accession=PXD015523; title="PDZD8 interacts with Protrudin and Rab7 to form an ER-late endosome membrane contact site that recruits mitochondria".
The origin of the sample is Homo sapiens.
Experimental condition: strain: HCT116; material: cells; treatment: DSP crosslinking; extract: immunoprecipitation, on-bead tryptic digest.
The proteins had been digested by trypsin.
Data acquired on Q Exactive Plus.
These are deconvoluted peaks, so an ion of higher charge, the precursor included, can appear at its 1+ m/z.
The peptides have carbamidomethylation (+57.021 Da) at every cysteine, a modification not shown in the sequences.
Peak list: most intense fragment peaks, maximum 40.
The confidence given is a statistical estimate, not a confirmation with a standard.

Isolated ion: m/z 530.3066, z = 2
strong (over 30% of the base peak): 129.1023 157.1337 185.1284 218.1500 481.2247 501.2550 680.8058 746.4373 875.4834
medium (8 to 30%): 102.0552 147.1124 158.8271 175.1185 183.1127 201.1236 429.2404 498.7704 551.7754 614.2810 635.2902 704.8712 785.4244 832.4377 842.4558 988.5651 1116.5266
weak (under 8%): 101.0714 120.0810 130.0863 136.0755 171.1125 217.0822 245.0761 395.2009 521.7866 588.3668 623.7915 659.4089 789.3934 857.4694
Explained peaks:
147.11 y1
218.15 y2
588.37 y5
659.41 y6
746.44 y7
875.48 y8
988.57 y9
185.13 b2
842.46 b8
129.10 y1-H2O
130.09 y1-NH3
201.12 y2-NH3
857.47 y8-H2O
429.24 y8-H2O++
157.13 a2
521.79 p-NH3++
217.08 internal-ES
102.06 imm. E
Proposed peptide: ALESALKEAK
Match probability: 0.99
Close rivals: none
Formula: C46H82N12O16
Mass error: +1.4 ppm
Share of listed intensity explained: 62%
Residues the ladder does not order: L6-E8